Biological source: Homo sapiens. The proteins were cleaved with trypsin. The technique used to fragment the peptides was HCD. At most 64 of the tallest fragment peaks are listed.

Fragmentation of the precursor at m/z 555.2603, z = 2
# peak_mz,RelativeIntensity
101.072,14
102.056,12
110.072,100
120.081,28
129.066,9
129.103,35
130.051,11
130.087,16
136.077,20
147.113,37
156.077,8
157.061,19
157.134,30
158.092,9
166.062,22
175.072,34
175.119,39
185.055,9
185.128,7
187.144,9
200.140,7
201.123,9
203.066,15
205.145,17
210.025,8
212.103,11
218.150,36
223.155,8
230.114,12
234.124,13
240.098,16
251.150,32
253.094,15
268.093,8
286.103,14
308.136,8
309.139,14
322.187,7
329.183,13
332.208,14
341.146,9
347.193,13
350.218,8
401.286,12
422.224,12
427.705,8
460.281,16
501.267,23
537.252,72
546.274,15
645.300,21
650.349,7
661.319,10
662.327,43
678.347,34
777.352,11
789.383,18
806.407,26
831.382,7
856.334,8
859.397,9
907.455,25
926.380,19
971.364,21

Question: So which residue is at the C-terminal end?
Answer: It is lysine (K).

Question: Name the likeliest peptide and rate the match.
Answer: DSTQW(diox)LEAK
Chance of being right: 0.90
Not ruled out: nothing close

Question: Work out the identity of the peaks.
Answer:
101.07	Imm-Q
102.06	Imm-E
129.10	y1-H2O
130.09	y1-NH3
147.11	y1
175.07	a2
185.06	b2-H2O
200.14	y2-H2O
201.12	y2-NH3
203.07	b2
218.15	y2
286.10	b3-H2O
329.18	y3-H2O
347.19	y3
460.28	y4
661.32	y5-NH3
678.35	y5
789.38	y6-NH3
806.41	y6
907.46	y7

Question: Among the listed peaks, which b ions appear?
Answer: b2.

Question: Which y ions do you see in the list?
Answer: y1, y2, y3, y4, y5, y6 and y7.

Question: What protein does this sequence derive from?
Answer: Dystrophin (DMD, P11532), residues 2581 to 2589.

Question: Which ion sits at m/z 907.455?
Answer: m/z 907.455 is assigned as y7, that is, the last 7 residues (TQWLEAK), charge 1+.